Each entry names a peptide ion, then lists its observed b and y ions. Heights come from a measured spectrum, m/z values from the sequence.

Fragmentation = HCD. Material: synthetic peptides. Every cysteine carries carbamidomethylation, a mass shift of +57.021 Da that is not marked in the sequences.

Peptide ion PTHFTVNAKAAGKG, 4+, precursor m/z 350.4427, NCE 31
• 168.587   18 b3²⁺
• 202.119   6 y5²⁺
• 204.134   45 y2
• 261.156   59 y3
• 266.166   10 y6²⁺
• 292.645   30 b5²⁺
• 332.193   70 y4
• 336.167   53 b3
• 342.179   11 b6²⁺
• 358.706   31 y8²⁺
• 399.201   21 b7²⁺
• 400.888   15 y12³⁺
• 403.230   100 y5
• 408.240   19 y9²⁺
• 458.764   20 y10²⁺
• 483.235   30 b4
• 531.325   24 y6
• 584.283   41 b5
• 602.362   22 y7
• 683.351   16 b6
• 716.405   45 y8
• 797.394   16 b7

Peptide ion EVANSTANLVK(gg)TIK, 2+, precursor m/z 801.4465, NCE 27
• 147.113   25 y1
• 229.118   43 b2
• 260.197   14 y2
• 300.155   22 b3
• 361.245   47 y3
• 414.198   17 b4
• 501.230   15 b5
• 551.335   4 y9²⁺
• 594.851   16 y10²⁺
• 602.278   5 b6
• 603.382   67 y4
• 651.872   27 y11²⁺
• 673.315   3 b7
• 687.391   72 y12²⁺
• 702.451   50 y5
• 736.925   9 y13²⁺
• 815.535   32 y6
• 900.442   12 b9
• 929.578   91 y7
• 999.511   9 b10
• 1000.615   100 y8
• 1101.663   90 y9
• 1188.695   89 y10
• 1241.648   9 b11
• 1302.738   49 y11
• 1373.775   47 y12

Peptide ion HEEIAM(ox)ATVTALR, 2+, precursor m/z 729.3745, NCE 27
• 175.119   22 y1
• 267.109   100 b2
• 359.240   4 y3
• 396.151   37 b3
• 460.288   11 y4
• 509.235   37 b4
• 559.356   7 y5
• 580.273   19 b5
• 660.404   11 y6
• 727.308   4 b6
• 731.441   22 y7
• 798.345   7 b7
• 878.476   19 y8
• 949.514   41 y9
• 1062.598   19 y10
• 1191.640   44 y11
• 1320.683   15 y12

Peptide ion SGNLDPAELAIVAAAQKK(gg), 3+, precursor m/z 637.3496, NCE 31
• 145.061   14 b2
• 259.104   54 b3
• 261.156   16 y1
• 294.677   3 y4²⁺
• 330.195   4 y5²⁺
• 365.714   6 y6²⁺
• 372.188   16 b4
• 389.251   34 y2
• 415.248   7 y7²⁺
• 471.790   1 y8²⁺
• 487.215   24 b5
• 507.309   1 y9²⁺
• 517.309   18 y3
• 588.346   53 y4
• 628.372   2 y11²⁺
• 655.305   2 b7
• 659.383   79 y5
• 712.417   44 y13²⁺
• 730.421   100 y6
• 769.930   14 y14²⁺
• 784.347   18 b8
• 826.473   4 y15²⁺
• 829.489   61 y7
• 883.494   1 y16²⁺
• 897.431   12 b9
• 942.573   25 y8
• 968.468   36 b10
• 1013.610   19 y9
• 1081.552   15 b11
• 1126.694   7 y10
• 1180.621   2 b12
• 1255.737   3 y11
• 1326.774   1 y12
• 1423.827   1 y13

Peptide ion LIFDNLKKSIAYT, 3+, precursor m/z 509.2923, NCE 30
• 120.066   14 y1
• 227.175   19 b2
• 283.129   22 y2
• 354.166   1 y3
• 519.303   9 y9²⁺
• 576.817   32 y10²⁺
• 603.314   2 b5
• 650.351   100 y11²⁺
• 682.377   4 y6
• 706.893   27 y12²⁺
• 810.472   5 y7
• 923.556   1 y8
• 1037.599   1 y9
• 1152.626   1 y10

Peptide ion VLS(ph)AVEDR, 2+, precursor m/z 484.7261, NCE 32
• 175.119   86 y1
• 213.160   64 b2
• 259.632   11 y4²⁺
• 290.146   61 y2
• 380.158   15 b3
• 419.188   95 y3
• 435.192   11 y7²⁺
• 518.257   95 y4
• 589.294   100 y5
• 756.292   91 y6
• 869.376   4 y7

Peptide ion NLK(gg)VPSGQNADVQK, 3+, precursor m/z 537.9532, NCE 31
• 147.113   12 y1
• 228.134   20 b2
• 275.171   10 y2
• 374.240   10 y3
• 470.272   20 b3
• 489.267   17 y4
• 522.259   66 y10²⁺
• 560.304   23 y5
• 569.341   14 b4
• 571.794   15 y11²⁺
• 674.347   41 y6
• 692.863   13 y12²⁺
• 802.405   5 y7
• 810.447   3 b7
• 859.427   16 y8
• 946.459   16 y9
• 1043.512   100 y10

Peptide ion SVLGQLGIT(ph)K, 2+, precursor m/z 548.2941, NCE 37
• 147.113   32 y1
• 187.108   100 b2
• 328.127   15 y2
• 498.232   25 y4
• 611.316   25 y5
• 796.396   41 y7
• 909.481   28 y8

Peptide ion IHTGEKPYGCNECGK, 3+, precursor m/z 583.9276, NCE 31
• 147.113   22 y1
• 204.134   13 y2
• 251.150   71 b2
• 352.198   8 b3
• 364.165   13 y3
• 493.208   6 y4
• 542.713   25 y9²⁺
• 572.266   10 b10²⁺
• 606.760   20 y10²⁺
• 607.250   12 y5
• 699.792   16 y12²⁺
• 750.316   100 y13²⁺
• 767.281   9 y6
• 818.846   17 y14²⁺
• 824.303   27 y7
• 987.366   12 y8
• 1084.419   66 y9